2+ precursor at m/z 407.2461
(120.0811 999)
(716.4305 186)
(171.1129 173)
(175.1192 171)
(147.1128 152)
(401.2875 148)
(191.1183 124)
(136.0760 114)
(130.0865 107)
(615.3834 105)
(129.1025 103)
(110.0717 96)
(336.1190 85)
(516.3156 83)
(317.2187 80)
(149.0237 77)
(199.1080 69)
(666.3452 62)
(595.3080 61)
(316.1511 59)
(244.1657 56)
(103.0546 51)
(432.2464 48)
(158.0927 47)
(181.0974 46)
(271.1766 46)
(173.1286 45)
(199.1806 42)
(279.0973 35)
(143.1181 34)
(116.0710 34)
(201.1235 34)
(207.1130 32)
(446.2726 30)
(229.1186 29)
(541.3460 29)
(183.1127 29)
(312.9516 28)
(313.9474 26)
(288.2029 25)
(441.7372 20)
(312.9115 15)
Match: PTVDLIR - very high, 99%
Chemical formula: C36H64N10O11; Share of listed intensity explained: 30%; Backbone bonds with an ion: 6 of 6; Termini: one end was not made by the enzyme; Residues whose order the peaks leave open: none
Assignments: {"y1": 175.1192, "y2": 288.2029, "y3": 401.2875, "y4": 516.3156, "y5": 615.3834, "y6": 716.4305, "b2": 199.1080, "y1-NH3": 158.0927, "y2-NH3": 271.1766, "b2-H2O": 181.0974, "a2": 171.1129, "int TVD": 316.1511}

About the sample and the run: The biological material was derived from Rattus norvegicus. Proteins were digested with trypsin.